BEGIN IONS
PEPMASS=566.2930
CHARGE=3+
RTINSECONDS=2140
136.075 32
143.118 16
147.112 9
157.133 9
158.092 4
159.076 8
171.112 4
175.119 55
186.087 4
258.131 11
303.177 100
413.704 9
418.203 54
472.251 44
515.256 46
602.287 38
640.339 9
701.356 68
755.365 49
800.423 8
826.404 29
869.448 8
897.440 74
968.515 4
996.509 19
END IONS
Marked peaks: 175.12 = y1, 303.18 = y3, 418.20 = y4, 515.26 = y5, 258.13 = y5++, 602.29 = y6, 701.36 = y7, 800.42 = y8, 472.25 = b4, 640.34 = b6, 755.37 = b7, 826.40 = b8, 413.70 = b8++, 897.44 = b9, 996.51 = b10, 158.09 = y1-NH3, 869.45 = a9, 968.52 = a10, 143.12 = int AV-CO, 171.11 = int AV
What it could be: {"TRVDPAN[Deamidated]AAVVSPDAGR": "confident, 98%"}
Calculated monoisotopic mass: 1695.8540 Da
Precursor error: +1.9 ppm
Explained intensity: 91%
Bonds covered: 11 of 16
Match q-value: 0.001
Measured neutral mass: 1695.857 Da
Stretches of unproven order: T1-D4, P5-A6, A15-G16

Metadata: Recorded for this sample: organism: Homo sapiens (ancient); material: dental calculus; extract: demineralized, SP3 protein extraction. Proteolysis was carried out with trypsin. The experiment used Q Exactive as its mass spectrometer.